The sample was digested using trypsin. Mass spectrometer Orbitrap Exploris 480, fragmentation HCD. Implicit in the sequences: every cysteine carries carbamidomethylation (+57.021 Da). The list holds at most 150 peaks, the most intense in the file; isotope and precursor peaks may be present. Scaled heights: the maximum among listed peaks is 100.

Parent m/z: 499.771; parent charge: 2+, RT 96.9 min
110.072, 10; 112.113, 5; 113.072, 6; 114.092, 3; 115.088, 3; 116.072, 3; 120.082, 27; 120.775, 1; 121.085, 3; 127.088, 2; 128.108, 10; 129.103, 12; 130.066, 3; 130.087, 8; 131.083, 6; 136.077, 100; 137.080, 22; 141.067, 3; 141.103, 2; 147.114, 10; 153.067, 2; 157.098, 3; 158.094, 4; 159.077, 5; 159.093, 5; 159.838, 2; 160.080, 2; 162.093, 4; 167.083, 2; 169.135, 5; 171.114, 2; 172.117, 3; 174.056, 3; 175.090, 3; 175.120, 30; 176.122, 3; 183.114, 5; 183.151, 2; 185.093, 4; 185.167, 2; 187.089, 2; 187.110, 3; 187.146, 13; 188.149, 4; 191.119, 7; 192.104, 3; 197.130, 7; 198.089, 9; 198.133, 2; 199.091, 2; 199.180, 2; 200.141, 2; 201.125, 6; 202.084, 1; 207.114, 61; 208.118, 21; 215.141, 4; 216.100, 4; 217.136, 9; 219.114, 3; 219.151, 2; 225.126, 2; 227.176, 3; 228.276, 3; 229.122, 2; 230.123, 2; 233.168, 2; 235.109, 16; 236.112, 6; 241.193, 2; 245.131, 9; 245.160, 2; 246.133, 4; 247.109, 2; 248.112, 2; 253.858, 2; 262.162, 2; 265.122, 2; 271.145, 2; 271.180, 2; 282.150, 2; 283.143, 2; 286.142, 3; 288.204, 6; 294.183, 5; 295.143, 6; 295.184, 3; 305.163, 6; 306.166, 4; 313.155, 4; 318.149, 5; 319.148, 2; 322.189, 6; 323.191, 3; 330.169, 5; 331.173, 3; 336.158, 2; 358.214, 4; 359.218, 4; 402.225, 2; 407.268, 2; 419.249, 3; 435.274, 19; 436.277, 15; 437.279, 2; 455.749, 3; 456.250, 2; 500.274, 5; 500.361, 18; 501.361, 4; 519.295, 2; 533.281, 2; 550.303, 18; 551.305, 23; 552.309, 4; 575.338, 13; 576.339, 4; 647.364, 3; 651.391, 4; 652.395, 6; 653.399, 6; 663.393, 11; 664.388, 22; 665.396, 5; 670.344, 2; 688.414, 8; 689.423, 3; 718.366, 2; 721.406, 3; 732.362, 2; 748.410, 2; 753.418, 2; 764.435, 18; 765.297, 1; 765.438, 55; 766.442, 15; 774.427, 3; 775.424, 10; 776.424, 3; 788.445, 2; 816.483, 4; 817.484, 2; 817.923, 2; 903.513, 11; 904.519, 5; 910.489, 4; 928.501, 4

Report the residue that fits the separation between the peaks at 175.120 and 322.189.
The interval measures 147.069 and matches phenylalanine (F), residue mass 147.068.

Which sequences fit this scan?
AYTLDLFR
P(correct): 0.99
Other possibilities: -

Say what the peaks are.
136.077: immonium Y | 207.114: a(2) | 175.120: y(1) | 120.082: immonium F | 137.080: immonium Y isotope | 208.118: a(2) isotope | 435.274: y(3) | 550.303: y(4) | 764.435: y(6) | 235.109: b(2) | 187.146: int TL-CO | 663.393: y(5) | 197.130: int TL-H2O | 305.163: y(2)-NH3 | 201.125: int LD-CO | 236.112: b(2) isotope | 322.189: y(2) | 318.149: b(3)-H2O | 330.169: int TLD | 215.141: int TL | 158.094: y(1)-NH3 | 188.149: int TL-CO isotope | 176.122: y(1) isotope | 121.085: immonium F isotope | 265.122: int YT | 336.158: b(3) | 198.133: int TL-H2O isotope | 229.122: int LD | 247.109: int YT-H2O

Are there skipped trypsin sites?
Count: 0.

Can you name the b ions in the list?
b2 and b3.